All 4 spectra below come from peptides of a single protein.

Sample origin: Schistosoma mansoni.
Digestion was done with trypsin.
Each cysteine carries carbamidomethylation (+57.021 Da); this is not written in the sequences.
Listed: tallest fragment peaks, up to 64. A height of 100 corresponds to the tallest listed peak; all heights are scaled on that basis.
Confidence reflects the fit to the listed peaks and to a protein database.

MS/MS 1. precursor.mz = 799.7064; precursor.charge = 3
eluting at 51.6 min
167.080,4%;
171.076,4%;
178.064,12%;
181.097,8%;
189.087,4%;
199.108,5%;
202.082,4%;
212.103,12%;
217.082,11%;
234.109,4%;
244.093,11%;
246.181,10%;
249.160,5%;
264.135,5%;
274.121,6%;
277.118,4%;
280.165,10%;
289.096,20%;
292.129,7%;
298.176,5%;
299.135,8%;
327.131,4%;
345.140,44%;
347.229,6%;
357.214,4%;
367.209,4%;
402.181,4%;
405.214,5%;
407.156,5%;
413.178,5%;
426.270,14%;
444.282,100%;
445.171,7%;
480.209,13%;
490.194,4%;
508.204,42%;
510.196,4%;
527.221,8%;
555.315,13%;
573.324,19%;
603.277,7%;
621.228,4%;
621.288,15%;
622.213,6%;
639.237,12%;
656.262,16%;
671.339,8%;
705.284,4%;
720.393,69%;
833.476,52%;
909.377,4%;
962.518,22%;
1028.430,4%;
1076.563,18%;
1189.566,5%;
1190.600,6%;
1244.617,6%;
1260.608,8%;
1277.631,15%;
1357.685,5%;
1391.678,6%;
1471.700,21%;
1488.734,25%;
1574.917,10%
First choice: TDQYICQPNSNNEIFEPTVK
Probability: 0.99
Matched peaks: 246.181 is y2; 347.229 is y3; 444.282 is y4; 573.324 is y5; 720.393 is y6; 833.476 is y7; 962.518 is y8; 1076.563 is y9; 1190.600 is y10; 1277.631 is y11; 1391.678 is y12; 1488.734 is y13; 217.082 is b2; 345.140 is b3; 508.204 is b4; 621.288 is b5; 909.377 is b7; 426.270 is y4-18; 555.315 is y5-18; 1260.608 is y11-17; 1471.700 is y13-17; 327.131 is b3-18; 490.194 is b4-18; 603.277 is b5-18; 189.087 is a2; 480.209 is a4; 181.097 is internal-PT-18; 199.108 is internal-PT; 202.082 is internal-NS; 212.103 is internal-PN; 244.093 is internal-DQ; 264.135 is internal-QY-28; 274.121 is internal-IC; 277.118 is internal-FE; 280.165 is internal-PTV-18; 289.096 is internal-CQ; 292.129 is internal-QY; 298.176 is internal-PTV; 299.135 is internal-PNS; 402.181 is internal-ICQ; 405.214 is internal-QYI; 407.156 is internal-DQY; 413.178 is internal-PNSN; 445.171 is internal-SNNE; 527.221 is internal-PNSNN; 656.262 is internal-PNSNNE

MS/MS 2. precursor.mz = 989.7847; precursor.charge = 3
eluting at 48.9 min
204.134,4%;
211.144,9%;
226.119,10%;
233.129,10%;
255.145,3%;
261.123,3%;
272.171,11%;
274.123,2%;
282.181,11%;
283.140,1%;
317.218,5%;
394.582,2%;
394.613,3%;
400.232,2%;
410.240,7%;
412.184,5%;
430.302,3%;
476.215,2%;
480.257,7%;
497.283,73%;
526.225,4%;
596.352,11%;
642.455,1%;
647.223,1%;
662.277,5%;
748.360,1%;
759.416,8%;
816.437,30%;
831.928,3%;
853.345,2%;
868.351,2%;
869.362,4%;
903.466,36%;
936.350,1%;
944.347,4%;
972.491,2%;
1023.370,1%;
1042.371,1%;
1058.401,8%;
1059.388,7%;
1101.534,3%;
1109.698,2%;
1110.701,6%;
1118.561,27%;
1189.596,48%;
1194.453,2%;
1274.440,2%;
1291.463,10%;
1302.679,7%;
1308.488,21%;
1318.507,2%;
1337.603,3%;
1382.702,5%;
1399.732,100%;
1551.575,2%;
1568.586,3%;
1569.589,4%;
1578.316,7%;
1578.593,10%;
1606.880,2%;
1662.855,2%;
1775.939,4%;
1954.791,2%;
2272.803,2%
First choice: YSPQGENCSGNNPYPIAQSSGYVPGAPR
Probability: 0.99
Matched peaks: 272.171 is y2; 400.232 is y4; 497.283 is y5; 596.352 is y6; 759.416 is y7; 816.437 is y8; 903.466 is y9; 1118.561 is y11; 1189.596 is y12; 1302.679 is y13; 1399.732 is y14; 476.215 is b4; 662.277 is b6; 936.350 is b8; 1194.453 is b11; 1308.488 is b12; 255.145 is y2-17; 480.257 is y5-17; 972.491 is y10-18; 1101.534 is y11-17; 1382.702 is y14-17; 1291.463 is b12-17; 1551.575 is b14-17; 211.144 is internal-PI; 226.119 is internal-PQ; 233.129 is internal-PY-28; 261.123 is internal-PY; 282.181 is internal-PIA; 283.140 is internal-PQG; 410.240 is internal-PIAQ; 412.184 is internal-PQGE; 526.225 is internal-PQGEN
Likely interfering peptide: LCVNHEDVRPDIVLLGK [z=2] - 204.134 is y2; 274.123 is b2; 317.218 is y3; 430.302 is y4; 642.455 is y6; 1109.698 is y10

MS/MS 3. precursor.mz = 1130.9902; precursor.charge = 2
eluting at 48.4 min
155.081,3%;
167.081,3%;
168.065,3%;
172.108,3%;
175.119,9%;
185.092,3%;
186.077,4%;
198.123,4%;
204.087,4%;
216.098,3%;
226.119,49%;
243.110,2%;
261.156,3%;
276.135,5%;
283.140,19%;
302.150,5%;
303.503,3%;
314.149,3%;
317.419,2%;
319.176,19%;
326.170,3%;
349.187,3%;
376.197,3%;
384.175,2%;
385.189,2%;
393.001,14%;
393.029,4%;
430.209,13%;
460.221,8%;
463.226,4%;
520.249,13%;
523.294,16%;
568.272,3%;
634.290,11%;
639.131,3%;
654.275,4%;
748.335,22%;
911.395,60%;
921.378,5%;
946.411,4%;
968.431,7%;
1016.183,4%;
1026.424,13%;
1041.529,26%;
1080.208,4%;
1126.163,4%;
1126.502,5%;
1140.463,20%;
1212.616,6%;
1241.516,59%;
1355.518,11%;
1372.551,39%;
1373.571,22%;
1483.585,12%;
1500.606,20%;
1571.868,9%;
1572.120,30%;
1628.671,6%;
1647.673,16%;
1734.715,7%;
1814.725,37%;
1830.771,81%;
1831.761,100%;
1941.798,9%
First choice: FGPQPSFQMTNDYNNGSNSR
Probability: 0.99
Matched peaks: 175.119 is y1; 376.197 is y3; 463.226 is y4; 520.249 is y5; 634.290 is y6; 748.335 is y7; 911.395 is y8; 1026.424 is y9; 1140.463 is y10; 1241.516 is y11; 1372.551 is y12; 1500.606 is y13; 1647.673 is y14; 1734.715 is y15; 1831.761 is y16; 302.150 is b3; 430.209 is b4; 1355.518 is y12-17; 1483.585 is y13-17; 1814.725 is y16-17; 1941.798 is y17-18; 155.081 is internal-GP; 167.081 is internal-PS-18; 185.092 is internal-PS; 198.123 is internal-PQ-28; 216.098 is internal-TN; 226.119 is internal-PQ; 276.135 is internal-FQ; 283.140 is internal-GPQ; 460.221 is internal-QPSF

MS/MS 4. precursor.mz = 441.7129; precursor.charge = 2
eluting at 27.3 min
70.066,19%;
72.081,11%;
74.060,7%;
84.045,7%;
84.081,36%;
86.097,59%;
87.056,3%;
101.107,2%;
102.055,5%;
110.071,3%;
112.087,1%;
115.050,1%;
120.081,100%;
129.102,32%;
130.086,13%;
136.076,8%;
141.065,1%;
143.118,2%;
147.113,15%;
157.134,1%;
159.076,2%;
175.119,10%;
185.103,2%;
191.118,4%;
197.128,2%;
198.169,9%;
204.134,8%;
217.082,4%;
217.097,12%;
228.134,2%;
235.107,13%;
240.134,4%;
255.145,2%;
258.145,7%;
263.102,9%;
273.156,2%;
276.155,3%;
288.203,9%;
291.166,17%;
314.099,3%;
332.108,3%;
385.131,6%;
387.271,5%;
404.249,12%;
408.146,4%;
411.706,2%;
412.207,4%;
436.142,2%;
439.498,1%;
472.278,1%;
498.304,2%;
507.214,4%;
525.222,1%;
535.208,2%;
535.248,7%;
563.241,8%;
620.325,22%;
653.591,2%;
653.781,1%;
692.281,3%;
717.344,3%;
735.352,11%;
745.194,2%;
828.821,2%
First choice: FDSELSGK
Probability: 0.99
Matched peaks: 147.113 is y1; 204.134 is y2; 291.166 is y3; 404.249 is y4; 620.325 is y6; 735.352 is y7; 263.102 is b2; 129.102 is y1-18; 130.086 is y1-17; 273.156 is y3-18; 258.145 is y5-18(2+); 717.344 is y7-18; 235.107 is a2; 217.082 is internal-SE; 314.099 is internal-DSE-18; 332.108 is internal-DSE; 84.045 is Imm-E-18; 84.081 is Imm-K-17; 86.097 is Imm-L/I; 101.107 is Imm-K; 102.055 is Imm-E; 120.081 is Imm-F

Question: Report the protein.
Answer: Annexin (G4VI63).

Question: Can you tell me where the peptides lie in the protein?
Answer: YSPQGENCSGNNPYPIAQSSGYVPGAPR (111-138), FGPQPSFQMTNDYNNGSNSR (139-158), TDQYICQPNSNNEIFEPTVK (159-178), FDSELSGK (237-244).

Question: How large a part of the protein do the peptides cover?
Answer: Of the 487 residues in the protein, the peptides cover 76, or 16%.